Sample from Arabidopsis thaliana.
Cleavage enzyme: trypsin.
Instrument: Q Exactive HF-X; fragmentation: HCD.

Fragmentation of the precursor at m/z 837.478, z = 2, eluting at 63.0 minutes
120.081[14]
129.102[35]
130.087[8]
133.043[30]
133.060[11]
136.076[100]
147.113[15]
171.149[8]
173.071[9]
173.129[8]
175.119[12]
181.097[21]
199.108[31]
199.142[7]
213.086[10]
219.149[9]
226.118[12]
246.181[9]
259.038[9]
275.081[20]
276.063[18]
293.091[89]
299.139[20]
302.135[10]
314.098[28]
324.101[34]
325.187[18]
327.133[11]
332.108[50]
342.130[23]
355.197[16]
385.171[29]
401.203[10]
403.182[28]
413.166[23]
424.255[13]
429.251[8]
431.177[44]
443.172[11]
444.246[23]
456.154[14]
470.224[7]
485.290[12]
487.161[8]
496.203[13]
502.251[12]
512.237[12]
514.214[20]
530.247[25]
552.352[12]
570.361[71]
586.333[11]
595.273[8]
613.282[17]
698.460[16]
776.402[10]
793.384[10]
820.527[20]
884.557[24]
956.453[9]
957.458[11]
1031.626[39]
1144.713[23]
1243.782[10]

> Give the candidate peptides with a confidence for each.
{"ESDVVIFSVKPQVVK": "99%"}

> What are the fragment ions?
120.081 immonium F, 129.102 y1-H2O+, 130.087 y1-NH3+, 147.113 y1+, 246.181 y2+, 302.135 internal-SDV, 314.098 b3-H2O+, 325.187 internal-PQV, 332.108 b3+, 401.203 internal-SDVV, 403.182 a4+, 413.166 b4-H2O+, 424.255 internal-PQVV, 431.177 b4+, 502.251 a5+, 512.237 b5-H2O+, 530.247 b5+, 570.361 y5+, 698.460 y6+, 884.557 y8+, 1031.626 y9+, 1144.713 y10+, 1243.782 y11+